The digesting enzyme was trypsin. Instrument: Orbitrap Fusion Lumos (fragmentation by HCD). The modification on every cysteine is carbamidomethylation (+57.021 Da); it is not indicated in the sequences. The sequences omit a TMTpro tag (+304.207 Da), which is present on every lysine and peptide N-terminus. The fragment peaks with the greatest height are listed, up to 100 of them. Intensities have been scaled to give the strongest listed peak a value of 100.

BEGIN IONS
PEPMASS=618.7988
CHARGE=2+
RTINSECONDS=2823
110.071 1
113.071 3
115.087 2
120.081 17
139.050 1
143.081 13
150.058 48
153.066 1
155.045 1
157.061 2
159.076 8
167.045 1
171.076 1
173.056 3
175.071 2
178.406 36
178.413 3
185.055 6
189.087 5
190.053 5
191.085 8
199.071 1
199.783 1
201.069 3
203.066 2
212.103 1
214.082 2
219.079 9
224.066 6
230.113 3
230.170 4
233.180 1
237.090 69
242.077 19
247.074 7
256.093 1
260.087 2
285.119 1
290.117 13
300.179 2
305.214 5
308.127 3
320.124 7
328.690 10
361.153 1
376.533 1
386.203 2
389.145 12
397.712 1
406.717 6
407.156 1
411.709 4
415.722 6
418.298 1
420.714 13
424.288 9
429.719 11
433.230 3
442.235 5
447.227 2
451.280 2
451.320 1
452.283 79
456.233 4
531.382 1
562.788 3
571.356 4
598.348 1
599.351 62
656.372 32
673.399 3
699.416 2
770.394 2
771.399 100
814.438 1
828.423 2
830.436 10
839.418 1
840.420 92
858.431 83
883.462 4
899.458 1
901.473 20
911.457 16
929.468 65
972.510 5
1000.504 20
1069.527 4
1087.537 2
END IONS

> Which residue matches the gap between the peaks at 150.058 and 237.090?
The distance between the peaks is 87.032, which fits the residue mass of serine (S), 87.032.

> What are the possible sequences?
FFGDSAASM
Est. probability: 0.99

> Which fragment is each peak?
115.087 -> internal AA-CO, 120.081 -> immonium F, 143.081 -> internal AA, 150.058 -> y1, 159.076 -> internal SA, 173.056 -> internal GD, 175.071 -> internal DS-CO, 185.055 -> internal DS-H2O, 203.066 -> internal DS, 212.103 -> internal SAA-H2O, 219.079 -> y2-H2O, 230.113 -> internal SAA, 237.090 -> y2, 242.077 -> internal GDS-H2O, 260.087 -> internal GDS, 290.117 -> y3-H2O, 305.214 -> whole tag, 308.127 -> y3, 320.124 -> internal FGD, 361.153 -> y4-H2O, 407.156 -> internal FGDS, 424.288 -> a1, 452.283 -> b1, 571.356 -> a2, 599.351 -> b2, 656.372 -> b3, 771.399 -> b4, 830.436 -> a5, 840.420 -> b5-H2O, 858.431 -> b5, 901.473 -> a6, 911.457 -> b6-H2O, 929.468 -> b6, 972.510 -> a7, 1000.504 -> b7, 1069.527 -> b8-H2O, 1087.537 -> b8

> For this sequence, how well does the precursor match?
The expected m/z is 618.7981, making the error +1.1 ppm.